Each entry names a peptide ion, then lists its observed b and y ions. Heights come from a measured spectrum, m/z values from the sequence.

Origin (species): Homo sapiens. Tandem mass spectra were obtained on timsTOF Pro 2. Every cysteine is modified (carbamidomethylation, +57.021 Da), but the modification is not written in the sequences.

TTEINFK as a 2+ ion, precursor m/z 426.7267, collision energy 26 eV
(203.103,18) "b2"; (294.181,128) "y2"
(332.145,26) "b3"; (408.224,179) "y3"
(445.229,5) "b4"; (521.308,258) "y4"
(559.272,11) "b5"; (650.351,999) "y5"
(706.341,12) "b6"; (751.398,449) "y6"

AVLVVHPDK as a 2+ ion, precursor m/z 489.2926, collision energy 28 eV
(262.140,202) "y2"; (284.197,99) "b3"
(359.193,257) "y3"; (383.265,76) "b4"
(482.334,130) "b5"; (496.251,314) "y4"
(595.320,636) "y5"; (619.393,105) "b6"
(694.388,477) "y6"; (716.445,43) "b7"
(807.472,999) "y7"; (831.472,182) "b8"
(906.541,72) "y8"

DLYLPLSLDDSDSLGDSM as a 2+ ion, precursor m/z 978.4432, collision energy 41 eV
(229.118,427) "b2"; (237.090,218) "y2"
(392.182,781) "b3"; (409.139,282) "y4"
(505.266,741) "b4"; (522.223,218) "y5"
(602.318,532) "b5"; (609.255,548) "y6"
(715.403,475) "b6"; (724.282,395) "y7"
(802.435,733) "b7"; (811.314,185) "y8"
(915.519,322) "b8"; (926.341,999) "y9"
(1030.546,370) "b9"; (1041.368,491) "y10"
(1145.573,346) "b10"; (1154.452,338) "y11"
(1232.604,185) "b11"; (1241.484,370) "y12"
(1347.631,177) "b12"; (1354.568,572) "y13"
(1434.663,226) "b13"; (1451.621,121) "y14"

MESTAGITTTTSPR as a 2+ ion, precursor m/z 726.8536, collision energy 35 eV
(261.090,228) "b2"; (460.251,253) "y4"
(520.207,253) "b5"; (561.299,314) "y5"
(577.229,438) "b6"; (662.347,197) "y6"
(763.394,999) "y7"; (876.479,62) "y8"
(933.500,265) "y9"; (1004.537,370) "y10"
(1192.617,228) "y12"

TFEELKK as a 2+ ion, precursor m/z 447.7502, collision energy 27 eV
(249.123,83) "b2"; (275.208,139) "y2"
(378.166,131) "b3"; (388.292,95) "y3"
(507.209,37) "b4"; (517.334,173) "y4"
(620.293,72) "b5"; (646.377,999) "y5"
(748.388,82) "b6"; (793.445,146) "y6"

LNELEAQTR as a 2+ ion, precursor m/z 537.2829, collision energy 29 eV
(228.134,138) "b2"; (276.167,97) "y2"
(357.177,325) "b3"; (404.225,173) "y3"
(470.261,124) "b4"; (475.262,186) "y4"
(599.304,147) "b5"; (604.305,999) "y5"
(670.341,55) "b6"; (717.389,460) "y6"
(846.432,276) "y7"; (899.447,124) "b8"
(960.474,285) "y8"

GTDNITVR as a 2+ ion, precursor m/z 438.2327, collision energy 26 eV
(274.103,70) "b3"; (274.187,80) "y2"
(375.235,678) "y3"; (388.146,55) "b4"
(488.319,324) "y4"; (501.230,55) "b5"
(602.278,52) "b6"; (602.362,188) "y5"
(701.346,48) "b7"; (717.389,999) "y6"

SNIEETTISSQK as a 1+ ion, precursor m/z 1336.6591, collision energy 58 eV
(315.166,542) "b3"; (444.209,876) "b4"
(449.235,715) "y4"; (562.320,679) "y5"
(573.251,542) "b5"; (663.367,123) "y6"
(674.299,284) "b6"; (764.415,136) "y7"
(775.347,160) "b7"; (888.431,308) "b8"
(893.457,469) "y8"; (975.463,999) "b9"
(1022.500,148) "y9"; (1062.495,518) "b10"
(1135.584,555) "y10"

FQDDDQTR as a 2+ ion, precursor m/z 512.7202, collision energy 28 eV
(276.134,249) "b2"; (276.167,98) "y2"
(391.161,215) "b3"; (404.225,268) "y3"
(506.188,234) "b4"; (519.252,479) "y4"
(621.215,185) "b5"; (634.279,434) "y5"
(749.274,173) "b6"; (749.306,999) "y6"
(877.365,388) "y7"

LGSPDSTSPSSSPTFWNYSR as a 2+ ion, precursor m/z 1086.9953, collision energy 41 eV
(258.145,521) "b3"; (470.225,999) "b5"
(557.257,239) "b6"; (658.304,228) "b7"
(725.337,478) "y5"; (745.336,597) "b8"
(1016.453,576) "b11"; (1070.505,391) "y8"
(1103.485,293) "b12"; (1157.537,782) "y9"
(1428.654,261) "y12"; (1448.654,510) "b15"
(1616.734,109) "y14"